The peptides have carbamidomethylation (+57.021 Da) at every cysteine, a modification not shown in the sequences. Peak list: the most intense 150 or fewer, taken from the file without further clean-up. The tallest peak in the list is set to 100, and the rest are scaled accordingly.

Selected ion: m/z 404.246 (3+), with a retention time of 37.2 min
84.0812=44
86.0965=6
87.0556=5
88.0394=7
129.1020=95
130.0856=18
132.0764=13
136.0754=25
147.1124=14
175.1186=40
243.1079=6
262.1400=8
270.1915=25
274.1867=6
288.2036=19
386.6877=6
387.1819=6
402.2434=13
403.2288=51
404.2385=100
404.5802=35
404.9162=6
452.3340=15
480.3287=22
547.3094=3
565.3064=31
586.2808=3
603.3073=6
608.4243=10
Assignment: RIPLKQNVDK
Reliability: 0.99
Mods: none | Formula: C53H95N17O15 | Backbone bonds with an ion: 5 of 9 | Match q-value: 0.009 | Species: Pseudomonas putida | Measured neutral mass: 1209.716 Da
Peaks accounted for:
m/z 147.1124: y1
m/z 262.1400: y2
m/z 603.3073: y5
m/z 270.1915: b2
m/z 480.3287: b4
m/z 608.4243: b5
m/z 129.1020: y1-H2O
m/z 130.0856: y1-NH3
m/z 586.2808: y5-NH3
m/z 175.1186: b3-H2O++
m/z 452.3340: a4
m/z 84.0812: imm(K-NH3)
m/z 86.0965: imm(L/I)
m/z 87.0556: imm(N)
m/z 88.0394: imm(D)

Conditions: Organism(s): Pseudomonas putida KT2440. Experimental condition: strain: PaW85 (KT2440 isogenic); material: whole cells; genotype: rluA deletion; medium: M9 glucose + casamino acids; time: mid-log phase. Protease used: trypsin. Mass spectrometer: LTQ Orbitrap XL.